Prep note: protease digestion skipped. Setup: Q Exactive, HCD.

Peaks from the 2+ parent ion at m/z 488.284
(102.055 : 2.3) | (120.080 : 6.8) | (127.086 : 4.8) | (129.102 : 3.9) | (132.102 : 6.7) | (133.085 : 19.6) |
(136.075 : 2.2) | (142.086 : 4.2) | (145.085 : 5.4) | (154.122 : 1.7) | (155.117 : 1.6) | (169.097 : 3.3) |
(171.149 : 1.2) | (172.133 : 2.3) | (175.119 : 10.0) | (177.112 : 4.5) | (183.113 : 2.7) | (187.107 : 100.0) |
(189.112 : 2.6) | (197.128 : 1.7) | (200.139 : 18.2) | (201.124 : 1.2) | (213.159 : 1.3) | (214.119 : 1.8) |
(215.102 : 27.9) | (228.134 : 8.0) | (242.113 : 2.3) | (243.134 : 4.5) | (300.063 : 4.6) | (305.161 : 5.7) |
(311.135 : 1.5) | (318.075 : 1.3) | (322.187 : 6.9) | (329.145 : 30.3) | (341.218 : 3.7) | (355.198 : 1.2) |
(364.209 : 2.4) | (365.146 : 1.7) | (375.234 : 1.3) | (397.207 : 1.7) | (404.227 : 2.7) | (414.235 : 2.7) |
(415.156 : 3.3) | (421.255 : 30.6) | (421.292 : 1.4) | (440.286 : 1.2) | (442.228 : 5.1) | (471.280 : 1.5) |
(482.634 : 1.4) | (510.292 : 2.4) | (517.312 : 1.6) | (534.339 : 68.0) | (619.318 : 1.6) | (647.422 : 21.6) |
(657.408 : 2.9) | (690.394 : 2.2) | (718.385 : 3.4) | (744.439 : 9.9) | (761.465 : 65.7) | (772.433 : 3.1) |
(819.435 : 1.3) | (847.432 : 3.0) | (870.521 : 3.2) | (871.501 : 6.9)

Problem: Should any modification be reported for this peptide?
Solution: No, none.

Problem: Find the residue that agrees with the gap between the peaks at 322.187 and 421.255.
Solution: A gap of 99.068 fits valine (V), residue mass 99.068.

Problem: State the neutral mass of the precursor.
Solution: 974.553 Da, found by subtracting 1.00728 from the m/z and multiplying the difference by 2.

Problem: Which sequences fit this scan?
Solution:
- DVNIIVFR (near certain)

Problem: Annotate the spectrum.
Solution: 187.11 (a2), 534.34 (y4), 761.47 (y6), 421.26 (y3), 329.15 (b3), 215.10 (b2), 647.42 (y5), 200.14 (internal NI-CO), 175.12 (y1), 744.44 (y6-NH3), 228.13 (internal NI), 322.19 (y2), 120.08 (immonium F), 305.16 (y2-NH3), 442.23 (b4), 341.22 (internal NII), 414.24 (a4), 404.23 (y3-NH3), 214.12 (internal VN), 517.31 (y4-NH3), 311.14 (b3-H2O), 213.16 (internal IV), 440.29 (internal VNII)

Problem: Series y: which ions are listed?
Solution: y1, y2, y3, y4, y5 and y6.

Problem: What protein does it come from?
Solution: BOS complex subunit NOMO1 (NOMO1, Q15155), residues 1045 to 1052 (other genes whose proteins hold it: 2).